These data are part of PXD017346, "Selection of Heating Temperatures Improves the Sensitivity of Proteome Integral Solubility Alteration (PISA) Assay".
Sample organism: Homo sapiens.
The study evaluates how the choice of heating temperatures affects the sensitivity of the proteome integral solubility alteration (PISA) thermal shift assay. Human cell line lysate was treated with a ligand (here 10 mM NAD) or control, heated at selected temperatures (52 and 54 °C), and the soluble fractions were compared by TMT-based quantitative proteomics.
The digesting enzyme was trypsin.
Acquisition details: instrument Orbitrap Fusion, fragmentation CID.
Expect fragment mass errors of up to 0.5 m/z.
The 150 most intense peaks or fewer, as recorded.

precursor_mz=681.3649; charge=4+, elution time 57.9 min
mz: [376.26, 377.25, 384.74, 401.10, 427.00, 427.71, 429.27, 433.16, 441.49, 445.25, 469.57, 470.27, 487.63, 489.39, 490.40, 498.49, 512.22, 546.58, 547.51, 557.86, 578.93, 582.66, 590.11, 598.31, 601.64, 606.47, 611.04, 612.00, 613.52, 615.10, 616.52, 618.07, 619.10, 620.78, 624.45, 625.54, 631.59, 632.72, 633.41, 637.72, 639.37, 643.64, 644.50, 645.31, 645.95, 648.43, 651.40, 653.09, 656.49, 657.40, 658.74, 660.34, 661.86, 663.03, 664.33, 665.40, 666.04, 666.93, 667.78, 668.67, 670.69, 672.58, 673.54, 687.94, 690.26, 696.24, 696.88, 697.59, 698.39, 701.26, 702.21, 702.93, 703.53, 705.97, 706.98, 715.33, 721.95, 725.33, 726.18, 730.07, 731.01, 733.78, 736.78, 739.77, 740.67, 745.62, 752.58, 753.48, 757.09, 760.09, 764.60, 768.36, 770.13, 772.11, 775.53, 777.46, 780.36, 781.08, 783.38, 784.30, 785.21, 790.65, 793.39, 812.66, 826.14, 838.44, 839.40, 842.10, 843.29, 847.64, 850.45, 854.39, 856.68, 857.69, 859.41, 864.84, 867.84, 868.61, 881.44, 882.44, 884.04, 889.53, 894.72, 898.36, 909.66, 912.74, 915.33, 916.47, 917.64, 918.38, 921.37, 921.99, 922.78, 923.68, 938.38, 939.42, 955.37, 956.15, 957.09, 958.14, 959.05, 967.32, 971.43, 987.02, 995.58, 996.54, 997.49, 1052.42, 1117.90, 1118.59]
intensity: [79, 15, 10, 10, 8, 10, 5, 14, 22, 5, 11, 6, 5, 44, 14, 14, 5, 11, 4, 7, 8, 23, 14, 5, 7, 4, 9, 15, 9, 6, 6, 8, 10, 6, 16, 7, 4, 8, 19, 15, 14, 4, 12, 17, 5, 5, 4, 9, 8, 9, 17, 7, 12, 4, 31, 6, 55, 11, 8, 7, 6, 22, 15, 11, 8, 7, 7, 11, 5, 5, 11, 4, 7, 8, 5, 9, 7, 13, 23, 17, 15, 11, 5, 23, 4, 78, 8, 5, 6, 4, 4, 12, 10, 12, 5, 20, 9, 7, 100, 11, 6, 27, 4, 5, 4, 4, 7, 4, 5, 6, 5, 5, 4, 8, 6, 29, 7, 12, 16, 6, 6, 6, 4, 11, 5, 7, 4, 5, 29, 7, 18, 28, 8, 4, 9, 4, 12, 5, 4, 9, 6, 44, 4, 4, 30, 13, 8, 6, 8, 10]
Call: [+229.1629]-IM[+15.9949]MFIGGPATQGPGMVVGDELK[+229.1629]
Confidence: 0.75
Lower-ranked matches: [+229.1629]-IMM[+15.9949]FIGGPATQGPGMVVGDELK[+229.1629], 0.25
From protein: Protein transport protein Sec23A (SEC23A, Q15436) | Protein's organism: Homo sapiens | Precursor neutral mass: 2721.430 Da
What each peak is (first sequence):
376.26	y(1)
377.25	y(1) isotope
489.39	y(2)
666.04	y(11)^2
730.07	y(12)^2
768.36	b(4)
780.36	y(13)^2
881.44	b(5)
882.44	b(5) isotope
889.53	y(6)
917.64	b(16)^2
967.32	b(17)^2
995.58	b(7) or b(18)^2